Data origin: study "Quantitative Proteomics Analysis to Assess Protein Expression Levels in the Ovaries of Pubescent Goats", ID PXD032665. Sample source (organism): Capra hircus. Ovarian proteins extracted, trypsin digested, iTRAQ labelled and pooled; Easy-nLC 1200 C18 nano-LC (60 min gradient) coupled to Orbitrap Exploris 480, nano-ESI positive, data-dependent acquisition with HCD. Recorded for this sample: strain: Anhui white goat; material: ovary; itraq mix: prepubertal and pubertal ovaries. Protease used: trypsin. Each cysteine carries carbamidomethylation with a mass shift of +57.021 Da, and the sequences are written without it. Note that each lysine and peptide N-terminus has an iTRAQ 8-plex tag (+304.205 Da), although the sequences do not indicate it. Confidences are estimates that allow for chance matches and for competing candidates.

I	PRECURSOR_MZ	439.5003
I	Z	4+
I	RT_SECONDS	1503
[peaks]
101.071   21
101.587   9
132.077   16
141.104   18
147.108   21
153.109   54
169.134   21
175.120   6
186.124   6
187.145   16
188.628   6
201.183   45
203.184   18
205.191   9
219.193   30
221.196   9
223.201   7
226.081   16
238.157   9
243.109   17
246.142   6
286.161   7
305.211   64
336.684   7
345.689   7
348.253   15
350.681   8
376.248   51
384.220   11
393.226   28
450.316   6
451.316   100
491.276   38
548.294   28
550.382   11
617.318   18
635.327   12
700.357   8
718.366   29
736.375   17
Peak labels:
451.316: y1 +K
550.382: y2 +V
345.689: y10^4+
376.248: b1 +A
491.276: b2 +D
548.294: b3 +G
635.327: b4 +S
736.375: b5 +T
617.318: b4-18
718.366: b5-18
348.253: a1
101.071: Q immonium
305.211: intact tag
Potential peptides:
#1 ADGSTINQNVK, confident
Chemical formula: C60[13C]14H127N21[15N]2O25; Theoretical neutral mass: 1753.9784 Da; Precursor error: -3.6 ppm; Explained intensity: 50%; Backbone bonds with an ion: 7 of 10; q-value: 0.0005; Measured neutral mass: 1753.972 Da; Residues whose order the peaks leave open: I6-N9